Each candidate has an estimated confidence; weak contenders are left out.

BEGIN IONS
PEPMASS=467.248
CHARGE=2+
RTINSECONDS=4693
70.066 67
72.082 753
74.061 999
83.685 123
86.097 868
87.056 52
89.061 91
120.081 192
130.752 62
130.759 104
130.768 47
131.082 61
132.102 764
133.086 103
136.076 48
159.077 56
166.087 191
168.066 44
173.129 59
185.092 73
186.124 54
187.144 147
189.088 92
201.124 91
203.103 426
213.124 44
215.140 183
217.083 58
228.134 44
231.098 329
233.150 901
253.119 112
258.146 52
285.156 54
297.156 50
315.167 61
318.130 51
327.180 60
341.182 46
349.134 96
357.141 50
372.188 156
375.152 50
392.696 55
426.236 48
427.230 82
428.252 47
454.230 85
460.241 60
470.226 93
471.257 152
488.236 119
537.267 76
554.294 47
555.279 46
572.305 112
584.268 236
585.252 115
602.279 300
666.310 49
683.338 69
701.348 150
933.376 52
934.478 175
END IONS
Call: TESGLNVTL 0.99
PTMs: none; Chemical formula: C39H68N10O16; Monoisotopic mass: 932.4815 Da; Bond coverage: 7 of 8; From protein: Poly(rC)-binding protein 1 (PCBP1, Q15365); Location: 6-14; Species: Homo sapiens; Observed mass: 932.481 Da; Residues the ladder does not order: T1-E2
Matched peaks: V immonium 72.082; a(1) 74.061; L/I immonium 86.097; N immonium 87.056; y(1) 132.102; int. VT-CO 173.129; int. ES-CO 189.088; int. VT 201.124; a(2) 203.103; y(2)-H2O 215.140; int. ES 217.083; int. LN 228.134; b(2) 231.098; y(2) 233.150; int. SGL 258.146; int. GLN 285.156; int. NVT-H2O 297.156; int. NVT 315.167; b(3) 318.130; b(4)-H2O 357.141; int. SGLN 372.188; b(4) 375.152; y(4)-H2O 428.252; a(5) 460.241; b(5)-H2O 470.226; b(5) 488.236; b(6)-H2O 584.268; b(6)-NH3 585.252; b(6) 602.279; b(7)-H2O 683.338; b(7) 701.348

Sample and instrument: Material from Homo sapiens was analysed. Experimental condition: material: xenograft tumor from NSG mouse; clinical group: acute myeloid leukemia; extract: MHC class I peptides. Enzyme: none (no digestion step). Analysis was carried out on Q Exactive HF.